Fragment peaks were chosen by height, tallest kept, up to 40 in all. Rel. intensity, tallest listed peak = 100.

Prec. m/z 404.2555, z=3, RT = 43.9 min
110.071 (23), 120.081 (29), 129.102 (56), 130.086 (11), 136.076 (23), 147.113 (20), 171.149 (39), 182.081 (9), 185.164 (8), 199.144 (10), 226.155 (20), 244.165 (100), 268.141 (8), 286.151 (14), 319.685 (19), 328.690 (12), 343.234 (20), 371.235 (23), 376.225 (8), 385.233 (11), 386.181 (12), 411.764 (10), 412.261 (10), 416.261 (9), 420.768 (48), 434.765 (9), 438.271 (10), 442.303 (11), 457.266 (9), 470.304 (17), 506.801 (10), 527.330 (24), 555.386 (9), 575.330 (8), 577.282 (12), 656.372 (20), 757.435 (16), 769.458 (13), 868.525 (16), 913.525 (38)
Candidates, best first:
1. ERLKELVVPK [99%]
Modifications: none
Formula: C55H99N15O15
Calculated monoisotopic mass: 1209.7445 Da
Mass error: +0.1 ppm
Bond coverage: 7 of 9
Protein: Lon protease homolog, mitochondrial (LONP1, P36776)
Identified fragments:
mz,ion
129.10,y1-H2O
130.09,y1-NH3
147.11,y1
171.15,internal VV-CO
199.14,internal VV
226.16,y2-H2O
244.17,y2
268.14,b2-H2O
286.15,b2
319.69,b5-H2O²⁺
328.69,b5²⁺
343.23,y3
376.23,b6-H2O²⁺
385.23,b6²⁺
434.77,b7²⁺
442.30,y4
527.33,b4
555.39,y5
656.37,b5
769.46,b6
868.53,b7

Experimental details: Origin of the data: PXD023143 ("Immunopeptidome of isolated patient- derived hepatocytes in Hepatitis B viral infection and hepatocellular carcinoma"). The material is from Homo sapiens. Conditions of this sample: extract: HLA-I bound peptides (immunoprecipitation). The samples were not digested with a protease. Instrument: Orbitrap Fusion Lumos, HCD.